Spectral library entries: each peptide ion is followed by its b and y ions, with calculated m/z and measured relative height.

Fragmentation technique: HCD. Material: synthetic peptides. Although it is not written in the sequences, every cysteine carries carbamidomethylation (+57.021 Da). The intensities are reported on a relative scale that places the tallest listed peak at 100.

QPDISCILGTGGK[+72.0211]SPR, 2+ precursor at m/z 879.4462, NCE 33
175.119 13 y_1
226.119 3 b_2
272.172 9 y_2
341.146 3 b_3
359.204 8 y_3
454.230 2 b_4
541.262 2 b_5
559.320 2 y_4
616.341 5 y_5
673.363 16 y_6
774.410 12 y_7
831.432 65 y_8
927.460 100 b_8
944.516 58 y_9
984.482 3 b_9
1057.600 20 y_10

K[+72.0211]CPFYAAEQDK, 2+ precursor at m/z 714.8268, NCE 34
147.113 8 y_1
262.140 4 y_2
361.154 2 b_2
390.198 6 y_3
519.241 11 y_4
534.753 5 y_9^2+
590.278 17 y_5
661.315 19 y_6
824.378 26 y_7
971.447 14 y_8
1068.500 100 y_9

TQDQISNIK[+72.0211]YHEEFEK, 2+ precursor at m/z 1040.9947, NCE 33
147.113 25 y_1
230.114 100 b_2
276.155 13 y_2
345.140 43 b_3
423.224 19 y_3
473.199 53 b_4
552.266 21 y_4
681.309 35 y_5
818.368 62 y_6
900.442 13 b_8
981.431 65 y_7
1181.547 64 y_8
1294.631 13 y_9
1408.674 30 y_10
1495.706 87 y_11
1529.723 13 b_12
1608.790 14 y_12

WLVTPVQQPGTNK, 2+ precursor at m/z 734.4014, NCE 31
147.113 10 y_1
261.156 8 y_2
300.171 100 b_2
386.701 1 y_7^2+
399.239 18 b_3
419.225 4 y_4
436.235 1 y_8^2+
484.762 13 y_9^2+
500.287 8 b_4
516.278 66 y_5
535.285 8 y_10^2+
597.340 2 b_5
644.336 6 y_6
696.408 1 b_6
772.395 9 y_7
871.463 9 y_8
968.516 58 y_9
1069.564 36 y_10
1106.599 1 b_10
1168.632 24 y_11
1281.716 1 y_12

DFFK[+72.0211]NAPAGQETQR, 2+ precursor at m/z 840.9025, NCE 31
175.119 19 y_1
263.103 20 b_2
395.196 3 y_7^2+
404.225 8 y_3
410.171 6 b_3
479.241 11 y_9^2+
482.232 6 b_8^2+
533.268 19 y_4
536.263 1 y_10^2+
610.287 42 b_4
636.321 1 y_11^2+
639.293 3 b_11^2+
661.326 7 y_5
718.348 19 y_6
789.385 7 y_7
795.367 6 b_6
886.438 100 y_8
957.475 23 y_9
963.457 11 b_8
1071.518 24 y_10
1271.634 4 y_11
1378.627 4 b_12
1506.686 1 b_13

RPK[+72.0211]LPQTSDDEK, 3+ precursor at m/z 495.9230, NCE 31
147.113 15 y_1
227.642 50 b_3^2+
254.161 9 b_2
276.155 17 y_2
284.184 5 b_4^2+
332.711 2 b_5^2+
347.648 1 y_6^2+
391.182 7 y_3
396.740 2 b_6^2+
447.264 5 b_7^2+
454.277 34 b_3
460.204 14 y_8^2+
506.209 4 y_4
548.293 1 b_9^2+
567.361 100 b_4
593.241 14 y_5
664.414 1 b_5
665.330 2 y_11^2+
694.289 43 y_6
792.473 6 b_6
822.348 6 y_7
893.520 1 b_7
919.400 13 y_8
1032.484 1 y_9

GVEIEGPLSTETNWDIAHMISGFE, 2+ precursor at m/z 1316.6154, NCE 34
148.060 5 y_1
157.097 83 b_2
286.140 100 b_3
295.129 8 y_2
352.150 4 y_3
399.224 15 b_4
439.182 7 y_4
528.266 6 b_5
552.266 5 y_5
585.288 4 b_6
682.341 6 b_7
683.307 5 y_6
820.366 36 y_7
891.403 19 y_8
1004.487 13 y_9
1119.514 15 y_10
1305.593 8 y_11
1419.636 5 y_12
1520.684 9 y_13
1649.726 5 y_14
1750.774 6 y_15
1837.806 8 y_16